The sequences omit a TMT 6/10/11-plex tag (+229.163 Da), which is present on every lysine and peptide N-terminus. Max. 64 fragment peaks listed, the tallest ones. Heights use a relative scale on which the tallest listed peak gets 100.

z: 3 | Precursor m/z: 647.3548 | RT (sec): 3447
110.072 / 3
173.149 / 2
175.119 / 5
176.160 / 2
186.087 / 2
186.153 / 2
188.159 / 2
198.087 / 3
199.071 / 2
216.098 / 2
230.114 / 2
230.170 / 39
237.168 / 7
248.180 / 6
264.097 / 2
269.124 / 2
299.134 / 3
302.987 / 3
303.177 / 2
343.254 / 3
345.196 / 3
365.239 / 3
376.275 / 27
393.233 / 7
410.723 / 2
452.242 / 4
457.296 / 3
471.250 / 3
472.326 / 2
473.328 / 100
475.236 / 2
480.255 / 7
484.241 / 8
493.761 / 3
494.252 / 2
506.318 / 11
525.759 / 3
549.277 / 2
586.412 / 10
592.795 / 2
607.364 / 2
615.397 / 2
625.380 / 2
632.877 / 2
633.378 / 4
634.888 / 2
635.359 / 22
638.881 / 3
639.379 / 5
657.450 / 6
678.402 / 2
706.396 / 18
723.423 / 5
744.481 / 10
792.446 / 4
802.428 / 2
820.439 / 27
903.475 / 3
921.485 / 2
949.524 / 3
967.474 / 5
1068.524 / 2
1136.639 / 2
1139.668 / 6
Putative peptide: YLEANM(+15.99)TQSALPK, probability 99%
Monoisotopic mass: 1939.0490 Da
Precursor mass error: -3.3 ppm
Matched intensity: 73%
Bonds covered: 12 of 12
Neutral mass: 1939.043 Da
Residues the ladder does not order: none
Fragment annotation:
186.087 → int. AN
198.087 → int. QS-H2O
216.098 → int. QS
230.114 → int. TQ
230.170 → intact tag
237.168 → y_2++
365.239 → a_1
376.275 → y_1
393.233 → b_1
473.328 → y_2
506.318 → b_2
586.412 → y_3
607.364 → a_3
635.359 → b_3
657.450 → y_4
678.402 → a_4
706.396 → b_4
744.481 → y_5
792.446 → a_5
802.428 → b_5-H2O
820.439 → b_5
903.475 → b_6-CH4SO
967.474 → b_6
1068.524 → b_7

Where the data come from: The sample was obtained from Equus caballus. Recorded for this sample: strain: Warmblood; material: gluteus medius muscle; mixed groups: myofibrillar myopathy and control horses in one TMT10 set; extract: RIPA buffer protein extract, tryptic peptides. Enzymatic digestion was performed using trypsin. Instrument of acquisition: Q Exactive HF.